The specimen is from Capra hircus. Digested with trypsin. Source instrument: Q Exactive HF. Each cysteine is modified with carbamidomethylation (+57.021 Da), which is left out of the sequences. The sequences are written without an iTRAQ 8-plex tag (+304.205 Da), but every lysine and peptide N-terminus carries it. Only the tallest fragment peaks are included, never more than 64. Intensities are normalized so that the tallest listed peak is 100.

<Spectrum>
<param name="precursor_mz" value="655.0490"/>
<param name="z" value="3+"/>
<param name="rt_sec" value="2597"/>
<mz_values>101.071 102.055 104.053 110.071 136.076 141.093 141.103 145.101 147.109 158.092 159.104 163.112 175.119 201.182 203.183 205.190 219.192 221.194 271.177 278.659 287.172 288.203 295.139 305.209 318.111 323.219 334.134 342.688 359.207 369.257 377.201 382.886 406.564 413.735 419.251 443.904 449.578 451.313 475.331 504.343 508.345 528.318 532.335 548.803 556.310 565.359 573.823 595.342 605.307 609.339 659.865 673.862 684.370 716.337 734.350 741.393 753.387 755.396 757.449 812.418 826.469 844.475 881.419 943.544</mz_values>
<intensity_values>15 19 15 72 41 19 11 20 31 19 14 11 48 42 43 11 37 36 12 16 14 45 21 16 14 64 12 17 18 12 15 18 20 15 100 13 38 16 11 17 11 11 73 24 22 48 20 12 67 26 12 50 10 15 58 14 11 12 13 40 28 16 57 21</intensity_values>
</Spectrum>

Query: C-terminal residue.
Lysine, K.

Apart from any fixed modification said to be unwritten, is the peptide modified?
No reportable modification.

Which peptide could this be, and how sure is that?
NLPQSVIENVGGK
Match confidence: 0.99
Also possible: none in contention

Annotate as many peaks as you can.
101.07 = immonium Q; 102.06 = immonium E; 305.21 = tag ion; 419.25 = b(1); 451.31 = y(1); 504.34 = a(2); 508.35 = y(2); 532.34 = b(2); 565.36 = y(3); 595.34 = y(9)-NH3 2+; 757.45 = b(4); 826.47 = b(5)-H2O; 844.48 = b(5); 943.54 = b(6)

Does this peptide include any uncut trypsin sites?
There are none.

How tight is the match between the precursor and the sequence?
Taking 655.0526 as the calculated m/z, the error equals -5.5 ppm.